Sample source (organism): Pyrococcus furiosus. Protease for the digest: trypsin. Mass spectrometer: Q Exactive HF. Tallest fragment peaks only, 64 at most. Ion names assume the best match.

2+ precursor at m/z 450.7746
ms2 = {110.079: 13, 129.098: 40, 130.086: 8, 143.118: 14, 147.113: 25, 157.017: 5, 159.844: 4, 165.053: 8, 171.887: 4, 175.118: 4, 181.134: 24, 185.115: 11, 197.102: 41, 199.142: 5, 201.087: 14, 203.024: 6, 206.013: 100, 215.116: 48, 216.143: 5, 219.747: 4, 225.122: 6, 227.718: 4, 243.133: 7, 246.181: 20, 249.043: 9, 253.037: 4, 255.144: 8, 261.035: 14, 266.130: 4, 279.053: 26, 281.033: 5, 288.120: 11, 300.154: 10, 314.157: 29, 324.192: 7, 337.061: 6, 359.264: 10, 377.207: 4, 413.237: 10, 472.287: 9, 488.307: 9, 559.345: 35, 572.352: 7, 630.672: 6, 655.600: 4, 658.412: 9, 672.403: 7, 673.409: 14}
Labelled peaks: 147.113 y1; 246.181 y2; 359.264 y3; 488.307 y4; 559.345 y5; 658.412 y6; 243.133 b2; 413.237 b4; 130.086 y1-NH3; 225.122 b2-H2O; 324.192 b3-H2O; 300.154 VAE internal
Top candidate: ELVAELVK, 0.99
PTMs: none
Elemental formula: C41H73N9O13
Monoisotopic mass: 899.5328 Da
Backbone bonds with an ion: 6 of 7
Protein: DUF302 domain-containing protein (PFDSM3638_03605, A0A5C0XP16)
Protein's organism: Pyrococcus furiosus
Neutral mass: 899.535 Da